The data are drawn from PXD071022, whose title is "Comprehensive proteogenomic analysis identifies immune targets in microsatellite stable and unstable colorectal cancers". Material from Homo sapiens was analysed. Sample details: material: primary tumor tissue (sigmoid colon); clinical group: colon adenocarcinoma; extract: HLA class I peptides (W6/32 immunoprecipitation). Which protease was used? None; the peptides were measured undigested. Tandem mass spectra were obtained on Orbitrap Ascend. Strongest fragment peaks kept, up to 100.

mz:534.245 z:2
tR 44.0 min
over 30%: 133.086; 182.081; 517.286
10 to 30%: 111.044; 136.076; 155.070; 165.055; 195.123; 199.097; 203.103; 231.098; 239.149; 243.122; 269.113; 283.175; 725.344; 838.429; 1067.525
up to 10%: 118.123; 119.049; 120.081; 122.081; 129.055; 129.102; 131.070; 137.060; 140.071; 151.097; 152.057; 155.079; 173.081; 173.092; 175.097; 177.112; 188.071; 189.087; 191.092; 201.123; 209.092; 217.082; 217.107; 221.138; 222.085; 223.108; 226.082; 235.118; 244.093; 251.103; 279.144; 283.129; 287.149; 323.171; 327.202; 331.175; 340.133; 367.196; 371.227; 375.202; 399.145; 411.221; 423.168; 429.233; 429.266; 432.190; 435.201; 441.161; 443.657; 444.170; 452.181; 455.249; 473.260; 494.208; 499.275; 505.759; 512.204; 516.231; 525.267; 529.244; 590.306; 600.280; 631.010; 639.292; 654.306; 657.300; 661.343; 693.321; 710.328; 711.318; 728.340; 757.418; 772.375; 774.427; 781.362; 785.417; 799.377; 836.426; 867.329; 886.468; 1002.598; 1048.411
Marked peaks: imm Y = 136.076, y1 = 182.081, b2-NH3 = 209.092, y2-H2O = 251.103, y2 = 269.113, b3-NH3 = 340.133, b5 = 529.244, b6-H2O = 639.292, b6 = 657.300, y7-H2O = 693.321, b7-H2O = 710.328, b7 = 728.340, b8-H2O = 781.362, b8 = 799.377
Top candidate: QPMTAQAASY (prob. 99%)
PTMs: none | Chemical formula: C45H70N12O16S | Theoretical neutral mass: 1066.4753 Da | Matched intensity: 17% | Backbone bonds with an ion: 5 of 9 | Observed mass: 1066.475 Da | Residues the ladder does not order: Q1-A5